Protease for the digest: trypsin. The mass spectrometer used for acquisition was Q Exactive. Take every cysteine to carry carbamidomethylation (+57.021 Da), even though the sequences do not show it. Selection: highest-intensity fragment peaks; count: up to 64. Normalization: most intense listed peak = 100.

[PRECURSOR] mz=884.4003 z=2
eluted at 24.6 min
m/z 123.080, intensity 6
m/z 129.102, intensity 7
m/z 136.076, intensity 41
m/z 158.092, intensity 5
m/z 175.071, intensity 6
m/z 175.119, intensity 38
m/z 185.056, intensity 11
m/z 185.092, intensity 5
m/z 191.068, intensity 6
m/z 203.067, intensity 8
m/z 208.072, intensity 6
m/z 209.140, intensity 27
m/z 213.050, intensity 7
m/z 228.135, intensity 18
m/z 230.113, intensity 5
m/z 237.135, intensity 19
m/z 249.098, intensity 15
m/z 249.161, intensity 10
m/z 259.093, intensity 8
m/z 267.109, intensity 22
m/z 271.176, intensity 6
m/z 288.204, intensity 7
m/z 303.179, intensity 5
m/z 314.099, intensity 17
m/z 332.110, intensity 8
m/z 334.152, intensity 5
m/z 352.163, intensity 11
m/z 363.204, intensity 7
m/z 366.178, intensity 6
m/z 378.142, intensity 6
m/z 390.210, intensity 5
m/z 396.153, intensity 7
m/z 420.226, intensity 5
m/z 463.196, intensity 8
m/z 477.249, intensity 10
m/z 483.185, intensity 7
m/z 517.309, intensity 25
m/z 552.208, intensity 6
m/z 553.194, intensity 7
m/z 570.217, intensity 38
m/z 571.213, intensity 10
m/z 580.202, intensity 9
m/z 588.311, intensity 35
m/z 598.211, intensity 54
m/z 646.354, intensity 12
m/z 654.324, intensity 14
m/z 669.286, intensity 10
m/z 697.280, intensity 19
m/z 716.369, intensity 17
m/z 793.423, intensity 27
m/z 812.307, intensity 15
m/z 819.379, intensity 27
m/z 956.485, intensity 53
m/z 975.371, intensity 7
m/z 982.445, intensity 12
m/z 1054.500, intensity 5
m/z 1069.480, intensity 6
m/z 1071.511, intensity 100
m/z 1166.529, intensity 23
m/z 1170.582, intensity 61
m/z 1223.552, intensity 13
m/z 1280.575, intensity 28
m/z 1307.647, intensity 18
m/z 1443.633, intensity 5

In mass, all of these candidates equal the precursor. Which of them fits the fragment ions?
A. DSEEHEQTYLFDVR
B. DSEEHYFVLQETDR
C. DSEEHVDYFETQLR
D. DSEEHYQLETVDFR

C = DSEEHVDYFETQLR.

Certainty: 99%
Interpreted peaks: 136.08 -> Y immonium, 158.09 -> y1-NH3, 175.07 -> a2, 175.12 -> y1, 185.06 -> b2-H2O, 203.07 -> b2, 209.14 -> int. HV-CO, 230.11 -> int. TQ, 237.14 -> int. HV, 249.10 -> int. EH-H2O, 259.09 -> int. EE, 267.11 -> int. EH, 271.18 -> y2-NH3, 288.20 -> y2, 314.10 -> b3-H2O, 332.11 -> b3, 352.16 -> int. HVD, 366.18 -> int. EHV, 378.14 -> int. EEH-H2O, 396.15 -> int. EEH, 483.19 -> int. SEEH, 517.31 -> y4, 570.22 -> a5, 580.20 -> b5-H2O, 598.21 -> b5, 646.35 -> y5, 654.32 -> y10²⁺, 669.29 -> a6, 697.28 -> b6, 793.42 -> y6, 812.31 -> b7, 956.49 -> y7, 975.37 -> b8, 1071.51 -> y8, 1170.58 -> y9, 1307.65 -> y10